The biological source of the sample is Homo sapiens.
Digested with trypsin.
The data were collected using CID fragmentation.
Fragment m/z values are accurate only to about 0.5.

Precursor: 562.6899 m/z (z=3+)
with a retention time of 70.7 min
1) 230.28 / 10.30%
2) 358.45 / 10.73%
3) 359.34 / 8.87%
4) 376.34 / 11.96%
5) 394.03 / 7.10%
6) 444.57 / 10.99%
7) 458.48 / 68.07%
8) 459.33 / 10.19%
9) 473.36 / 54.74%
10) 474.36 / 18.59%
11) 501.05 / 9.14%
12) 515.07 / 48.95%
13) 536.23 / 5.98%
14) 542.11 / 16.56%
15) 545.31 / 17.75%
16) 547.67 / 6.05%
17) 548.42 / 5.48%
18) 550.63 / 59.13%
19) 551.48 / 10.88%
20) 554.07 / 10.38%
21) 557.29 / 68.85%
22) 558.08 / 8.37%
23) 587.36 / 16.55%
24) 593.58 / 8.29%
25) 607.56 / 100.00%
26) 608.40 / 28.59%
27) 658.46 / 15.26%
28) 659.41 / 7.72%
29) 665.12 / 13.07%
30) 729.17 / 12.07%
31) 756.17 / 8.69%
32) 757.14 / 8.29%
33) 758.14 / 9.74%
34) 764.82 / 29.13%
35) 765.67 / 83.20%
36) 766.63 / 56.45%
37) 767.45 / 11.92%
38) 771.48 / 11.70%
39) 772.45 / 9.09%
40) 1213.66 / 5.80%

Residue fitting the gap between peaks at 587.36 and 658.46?
It works out to 71.10, which fits alanine (A) (residue mass 71.04).

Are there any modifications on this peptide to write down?
Yes. To report: a TMT 6/10/11-plex tag on the N-terminus, a TMT 6/10/11-plex tag on K2 and a TMT 6/10/11-plex tag on K9.

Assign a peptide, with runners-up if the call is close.
  (tmt)-QK(tmt)AELANPK(tmt) | 99%

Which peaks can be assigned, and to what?
358.45 [b2^2], 376.34 [y1], 394.03 [b3^2], 458.48 [b4^2], 473.36 [y2], 474.36 [y2 13C], 515.07 [b5^2], 550.63 [b6^2], 587.36 [y3], 607.56 [b7^2], 658.46 [y4], 659.41 [y4 13C], 665.12 [y8^2], 771.48 [y5], 1213.66 [b7]

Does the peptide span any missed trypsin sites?
Cleavage did not occur after K2; the total is 1.